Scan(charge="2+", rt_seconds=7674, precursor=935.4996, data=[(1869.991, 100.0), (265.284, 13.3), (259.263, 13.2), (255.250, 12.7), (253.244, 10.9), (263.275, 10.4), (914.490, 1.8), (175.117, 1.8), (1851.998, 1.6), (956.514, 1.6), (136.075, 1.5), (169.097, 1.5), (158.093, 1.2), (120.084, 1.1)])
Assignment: (tmtpro)-GIGGFGYPAMAAINAR
Reliability: 60%
Neutral mass: 1868.985 Da
Peak assignments:
  175.117 y_1
  914.490 y_9
  956.514 b_7
  158.093 y_1-NH3
  1869.991 parent
  136.075 immonium Y

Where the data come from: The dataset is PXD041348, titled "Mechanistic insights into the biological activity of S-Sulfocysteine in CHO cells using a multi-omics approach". Sample organism: Cricetulus griseus. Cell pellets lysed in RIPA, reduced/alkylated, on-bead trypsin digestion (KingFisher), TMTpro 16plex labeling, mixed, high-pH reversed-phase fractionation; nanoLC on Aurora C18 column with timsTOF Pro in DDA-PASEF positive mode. The sample: run type: fraction series; strain: CHO-K1 GS; material: cells; extract: tryptic peptides, high pH reversed-phase fraction; fraction: fraction 4. Protease used: trypsin. Spectra were acquired on timsTOF Pro.